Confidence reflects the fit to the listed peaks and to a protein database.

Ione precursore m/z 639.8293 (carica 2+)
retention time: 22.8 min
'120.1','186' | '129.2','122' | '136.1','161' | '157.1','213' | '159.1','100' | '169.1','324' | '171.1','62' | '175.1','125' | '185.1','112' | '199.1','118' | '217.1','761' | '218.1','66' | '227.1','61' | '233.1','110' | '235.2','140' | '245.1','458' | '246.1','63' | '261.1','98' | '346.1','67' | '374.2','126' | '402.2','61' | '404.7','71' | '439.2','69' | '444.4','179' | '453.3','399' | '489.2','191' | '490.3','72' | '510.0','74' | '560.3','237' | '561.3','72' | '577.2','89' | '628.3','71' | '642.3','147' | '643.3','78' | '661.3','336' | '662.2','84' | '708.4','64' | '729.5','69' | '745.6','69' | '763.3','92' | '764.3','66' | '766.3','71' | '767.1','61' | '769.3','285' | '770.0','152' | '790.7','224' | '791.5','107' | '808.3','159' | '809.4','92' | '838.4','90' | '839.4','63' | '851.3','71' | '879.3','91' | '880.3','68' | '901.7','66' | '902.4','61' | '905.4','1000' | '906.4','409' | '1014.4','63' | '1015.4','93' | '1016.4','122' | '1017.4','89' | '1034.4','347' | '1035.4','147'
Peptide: IMEPFTASNLR [0.99]
Formula: C56H91N15O17S; Theoretical neutral mass: 1277.6438 Da; Mass error: +0.2 ppm; Backbone bonds with an ion: 8 of 10; Source protein: Protein Peter pan (ppan, Q9VDE5); Precursor neutral mass: 1277.644 Da
Fragment ions:
'120.1','186' imm(F) | '129.2','122' n/a | '136.1','161' n/a | '157.1','213' y1-H2O | '159.1','100' n/a | '169.1','324' n/a | '171.1','62' n/a | '175.1','125' y1 | '185.1','112' n/a | '199.1','118' n/a | '217.1','761' a2 | '218.1','66' n/a | '227.1','61' b2-H2O | '233.1','110' n/a | '235.2','140' n/a | '245.1','458' b2 | '246.1','63' n/a | '261.1','98' n/a | '346.1','67' a3 | '374.2','126' b3 | '402.2','61' y3 | '404.7','71' y7++ | '439.2','69' n/a | '444.4','179' y8-H2O++ | '453.3','399' y8++ | '489.2','191' y4 | '490.3','72' y4 13C | '510.0','74' n/a | '560.3','237' y5 | '561.3','72' y5 13C | '577.2','89' n/a | '628.3','71' n/a | '642.3','147' n/a | '643.3','78' n/a | '661.3','336' y6 | '662.2','84' y6 13C | '708.4','64' n/a | '729.5','69' n/a | '745.6','69' n/a | '763.3','92' n/a | '764.3','66' n/a | '766.3','71' n/a | '767.1','61' n/a | '769.3','285' n/a | '770.0','152' n/a | '790.7','224' n/a | '791.5','107' n/a | '808.3','159' y7 | '809.4','92' y7 13C | '838.4','90' n/a | '839.4','63' n/a | '851.3','71' n/a | '879.3','91' n/a | '880.3','68' n/a | '901.7','66' n/a | '902.4','61' n/a | '905.4','1000' y8 | '906.4','409' y8 13C | '1014.4','63' n/a | '1015.4','93' n/a | '1016.4','122' y9-H2O | '1017.4','89' y9-H2O 13C | '1034.4','347' y9 | '1035.4','147' y9 13C

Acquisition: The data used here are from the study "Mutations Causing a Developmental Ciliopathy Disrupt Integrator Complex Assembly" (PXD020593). The study covers Drosophila melanogaster and Homo sapiens. The study identifies INTS13 germline variants in families with an oral-facial-digital ciliopathy and tests how they affect Integrator complex assembly. These runs are affinity pull-downs from nuclear extracts of S2 cells expressing tagged wild-type INTS13, the two patient-derived INTS13 variants, or INTS15, compared with control pull-downs, to identify co-purifying Integrator subunits. Conditions of this sample: strain: S2. Protein digestion was performed with trypsin. Instrument | Orbitrap Fusion. The fragment scans are low resolution (about ±0.5 m/z).